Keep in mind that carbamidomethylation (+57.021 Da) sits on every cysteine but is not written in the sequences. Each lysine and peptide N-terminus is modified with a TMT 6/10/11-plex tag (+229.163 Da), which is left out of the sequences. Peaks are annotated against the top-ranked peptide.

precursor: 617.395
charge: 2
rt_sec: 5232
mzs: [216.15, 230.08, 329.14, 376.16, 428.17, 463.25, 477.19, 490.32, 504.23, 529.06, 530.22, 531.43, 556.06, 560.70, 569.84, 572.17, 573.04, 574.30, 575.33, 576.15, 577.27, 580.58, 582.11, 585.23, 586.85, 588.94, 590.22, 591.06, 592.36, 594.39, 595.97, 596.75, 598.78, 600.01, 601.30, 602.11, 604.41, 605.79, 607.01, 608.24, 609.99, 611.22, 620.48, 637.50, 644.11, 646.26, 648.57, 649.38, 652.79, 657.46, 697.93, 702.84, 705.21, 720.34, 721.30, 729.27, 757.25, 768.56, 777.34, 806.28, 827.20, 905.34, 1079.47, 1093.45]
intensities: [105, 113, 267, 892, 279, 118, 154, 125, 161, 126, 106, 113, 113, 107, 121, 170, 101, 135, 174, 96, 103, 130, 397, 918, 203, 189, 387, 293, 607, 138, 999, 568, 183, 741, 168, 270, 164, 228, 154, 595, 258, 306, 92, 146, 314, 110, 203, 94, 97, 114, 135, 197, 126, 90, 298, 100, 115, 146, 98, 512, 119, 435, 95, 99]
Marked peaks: 376.16 is y1 +K; 477.19 is y2 +T; 590.22 is y3 +L; 806.28 is y5 +ES; 905.34 is y6 +V; 329.14 is b1 +V; 428.17 is b2 +V; 644.11 is b4 +ES; 757.25 is b5 +L; 729.27 is a5; 608.24 is precursor-H2O(2+)
Best match: VVESLTK
ID confidence: 0.85
Modified residues: only the fixed ones | Formula: C50[13C]8H102N10[15N]2O16 | Monoisotopic mass: 1232.7746 Da | Cleavages seen: 5 of 6 | Protein: Nik-related protein kinase (Nrk, Q9R0G8) | Protein's organism: Mus musculus | Order not shown by the fragments: E3-S4

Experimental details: Sample origin: Mus musculus. Protease: trypsin. Fragmentation type: CID. Expect fragment mass errors of up to 0.5 m/z.